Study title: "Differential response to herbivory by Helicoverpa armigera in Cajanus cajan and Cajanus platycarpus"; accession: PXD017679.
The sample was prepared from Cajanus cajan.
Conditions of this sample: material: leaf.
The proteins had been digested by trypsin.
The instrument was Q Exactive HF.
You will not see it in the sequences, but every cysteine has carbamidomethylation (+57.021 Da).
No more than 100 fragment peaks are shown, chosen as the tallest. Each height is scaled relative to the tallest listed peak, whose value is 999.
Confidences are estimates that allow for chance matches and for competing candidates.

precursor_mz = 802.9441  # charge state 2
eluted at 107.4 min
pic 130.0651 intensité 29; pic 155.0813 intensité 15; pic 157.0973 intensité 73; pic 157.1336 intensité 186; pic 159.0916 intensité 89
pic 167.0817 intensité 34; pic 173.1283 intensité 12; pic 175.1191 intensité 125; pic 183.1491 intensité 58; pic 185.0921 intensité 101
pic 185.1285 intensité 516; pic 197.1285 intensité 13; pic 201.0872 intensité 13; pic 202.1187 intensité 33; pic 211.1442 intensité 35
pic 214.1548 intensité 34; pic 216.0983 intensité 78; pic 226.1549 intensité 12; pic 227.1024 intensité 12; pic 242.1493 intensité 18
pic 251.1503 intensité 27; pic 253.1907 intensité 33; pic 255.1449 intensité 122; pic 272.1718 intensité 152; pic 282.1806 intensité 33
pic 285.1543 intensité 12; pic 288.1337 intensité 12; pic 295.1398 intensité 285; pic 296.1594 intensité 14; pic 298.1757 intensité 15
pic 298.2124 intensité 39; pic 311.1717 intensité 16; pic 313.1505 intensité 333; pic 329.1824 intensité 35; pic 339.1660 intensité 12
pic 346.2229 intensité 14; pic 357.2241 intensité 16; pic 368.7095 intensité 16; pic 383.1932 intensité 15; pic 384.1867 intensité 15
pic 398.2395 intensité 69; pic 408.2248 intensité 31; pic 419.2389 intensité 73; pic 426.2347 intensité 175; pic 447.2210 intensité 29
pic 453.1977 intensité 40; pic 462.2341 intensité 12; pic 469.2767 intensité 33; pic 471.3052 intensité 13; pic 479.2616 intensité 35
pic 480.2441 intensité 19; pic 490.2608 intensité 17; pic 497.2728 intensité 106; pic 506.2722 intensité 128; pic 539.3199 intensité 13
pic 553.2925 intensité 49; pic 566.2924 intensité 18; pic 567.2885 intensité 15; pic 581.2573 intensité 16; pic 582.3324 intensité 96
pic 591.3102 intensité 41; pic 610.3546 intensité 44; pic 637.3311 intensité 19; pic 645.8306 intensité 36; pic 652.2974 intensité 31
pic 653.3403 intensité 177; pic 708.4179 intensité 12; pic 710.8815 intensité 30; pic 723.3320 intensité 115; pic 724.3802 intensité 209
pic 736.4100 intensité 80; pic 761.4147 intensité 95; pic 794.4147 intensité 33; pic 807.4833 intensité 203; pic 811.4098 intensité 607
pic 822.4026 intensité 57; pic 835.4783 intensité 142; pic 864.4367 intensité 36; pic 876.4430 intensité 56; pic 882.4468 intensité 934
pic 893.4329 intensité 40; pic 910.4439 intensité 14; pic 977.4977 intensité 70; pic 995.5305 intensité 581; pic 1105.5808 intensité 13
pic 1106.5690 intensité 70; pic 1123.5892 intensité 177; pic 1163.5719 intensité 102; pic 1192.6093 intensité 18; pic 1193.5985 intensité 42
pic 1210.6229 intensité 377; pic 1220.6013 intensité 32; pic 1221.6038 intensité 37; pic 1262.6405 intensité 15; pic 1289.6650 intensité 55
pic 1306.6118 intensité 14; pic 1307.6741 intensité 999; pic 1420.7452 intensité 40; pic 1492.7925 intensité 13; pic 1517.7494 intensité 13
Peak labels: [(175.1191, "y1+"), (272.1718, "y2+"), (419.2389, "y3+"), (506.2722, "y4+"), (653.3403, "y5+"), (724.3802, "y6+"), (811.4098, "y7+"), (882.4468, "y8+"), (995.5305, "y9+"), (1123.5892, "y10+"), (1210.6229, "y11+"), (1307.6741, "y12+"), (710.8815, "y13++"), (185.1285, "b2+"), (298.2124, "b3+"), (610.3546, "b6+"), (255.1449, "y2-NH3+"), (864.4367, "y8-H2O+"), (1105.5808, "y10-H2O+"), (1106.5690, "y10-NH3+"), (553.2925, "y10-H2O++"), (1192.6093, "y11-H2O+"), (1193.5985, "y11-NH3+"), (1289.6650, "y12-H2O+"), (645.8306, "y12-NH3++"), (157.1336, "a2+"), (157.0973, "internal PS-CO"), (167.0817, "internal PS-H2O"), (183.1491, "internal LP-CO"), (185.0921, "internal PS"), (211.1442, "internal LP"), (214.1548, "internal QL-CO"), (216.0983, "internal SQ"), (242.1493, "internal QL"), (282.1806, "internal ALP"), (295.1398, "internal PSQ-H2O"), (298.1757, "internal LPS"), (311.1717, "internal SQL-H2O"), (313.1505, "internal PSQ"), (329.1824, "internal SQL"), (426.2347, "internal LPSQ"), (497.2728, "internal PSQLA")]
Candidate sequences:
1. IALPSQLASAFSFPR (confidence 0.99)
Modifications: none; Chemical formula: C75H117N19O20; Precursor error: +0.9 ppm; Intensity explained: 77%; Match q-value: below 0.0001; Protein match: Basic 7S globulin (KK1_001789, A0A151SLE6); Position in protein: 9-23; Species: Cajanus cajan